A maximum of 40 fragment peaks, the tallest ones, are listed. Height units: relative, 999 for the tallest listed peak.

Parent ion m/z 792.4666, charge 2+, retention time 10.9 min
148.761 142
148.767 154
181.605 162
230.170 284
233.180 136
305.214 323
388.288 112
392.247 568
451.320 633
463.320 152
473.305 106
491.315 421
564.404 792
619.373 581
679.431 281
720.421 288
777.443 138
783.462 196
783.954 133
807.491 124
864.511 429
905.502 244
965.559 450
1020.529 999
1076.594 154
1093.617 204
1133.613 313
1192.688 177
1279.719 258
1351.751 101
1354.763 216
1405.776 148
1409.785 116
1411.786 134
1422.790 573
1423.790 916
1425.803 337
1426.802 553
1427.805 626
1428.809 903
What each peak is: 305.214 cleaved tag | 392.247 b1+ | 451.320 y1+ | 463.320 a2+ | 473.305 b2-H2O+ | 491.315 b2+ | 564.404 y2+ | 619.373 b3+ | 679.431 y3+ | 720.421 b4+ | 777.443 b5+ | 783.462 p-H2O++ | 783.954 p-NH3++ | 807.491 y4+ | 864.511 y5+ | 905.502 b6+ | 965.559 y6+ | 1020.529 b7+ | 1076.594 y7-NH3+ | 1093.617 y7+ | 1133.613 b8+ | 1192.688 y8+
Peptide call: (+304.21)-SVQTGQDLK(+304.21)
Certainty: very strong
Formula: C56[13C]14H120N14[15N]4O22
Calculated mass: 1582.9176 Da
Intensity explained: 57%
Backbone bonds with an ion: 8 of 8
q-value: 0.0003
Observed mass: 1582.919 Da
Order taken from the database: none

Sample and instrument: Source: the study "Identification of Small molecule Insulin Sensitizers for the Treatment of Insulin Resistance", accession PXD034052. Sample origin: Mus musculus. The sample: multiplex: pooled TMTpro-16plex channels of mixed experimental conditions. enzyme=trypsin. Acquisition details: instrument Orbitrap Eclipse, fragmentation HCD.